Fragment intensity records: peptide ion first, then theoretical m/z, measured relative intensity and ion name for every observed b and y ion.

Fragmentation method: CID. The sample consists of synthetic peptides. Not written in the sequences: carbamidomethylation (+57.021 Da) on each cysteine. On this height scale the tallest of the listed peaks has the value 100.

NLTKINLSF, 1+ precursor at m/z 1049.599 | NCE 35
329.182 7 b3
366.202 1 y3
457.277 13 b4
480.245 2 y4
570.361 81 b5
593.329 2 y5
684.404 30 b6
721.424 22 y6
797.488 100 b7
822.472 27 y7
884.520 72 b8
935.556 6 y8

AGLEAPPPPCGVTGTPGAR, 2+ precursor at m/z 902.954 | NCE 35
371.193 1 b4
400.230 2 y4
408.222 1 y9^2+
442.230 3 b5
488.237 1 y10^2+
501.278 1 y5
536.764 1 y11^2+
539.282 2 b6
558.299 1 y6
585.290 8 y12^2+
633.817 3 y13^2+
636.335 1 b7
659.347 2 y7
682.343 100 y14^2+
717.862 7 y15^2+
733.388 1 b8
758.416 1 y8
782.383 1 y16^2+
815.437 1 y9
830.441 1 b9
838.925 1 y17^2+
867.436 1 y18^2+
975.468 1 y10
990.471 1 b10
1047.493 1 b11
1072.520 1 y11
1146.561 2 b12
1169.573 3 y12
1247.609 1 b13
1266.626 10 y13
1304.630 1 b14
1363.679 22 y14
1405.678 3 b15
1434.716 1 y15
1502.731 1 b16
1630.789 1 b18

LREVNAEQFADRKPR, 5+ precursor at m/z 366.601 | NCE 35
134.094 1 y3^3+
136.589 1 y2^2+
175.119 5 y1
186.127 45 y4^3+
200.121 3 b3^2+
200.637 3 y3^2+
248.149 2 y6^3+
249.655 7 b4^2+
270.192 6 b2
272.172 6 y2
278.688 12 y4^2+
297.172 13 y7^3+
306.677 17 b5^2+
336.201 27 y5^2+
339.858 8 y8^3+
342.195 14 b6^2+
371.720 30 y6^2+
382.872 8 y9^3+
399.235 17 b3
400.267 6 y3
406.551 84 y10^3+
406.717 84 b7^2+
444.565 51 y11^3+
445.254 100 y7^2+
470.746 24 b8^2+
477.588 3 y12^3+
498.303 9 b4
509.283 11 y8^2+
520.602 1 y13^3+
544.280 5 b9^2+
552.294 1 b14^3+
556.368 6 y4
573.804 5 y9^2+
579.799 1 b10^2+
609.323 1 y10^2+
612.346 3 b5
637.312 13 b11^2+
666.344 1 y11^2+
671.395 1 y5
683.383 4 b6
715.363 1 b12^2+
742.432 1 y6
812.426 1 b7
940.485 1 b8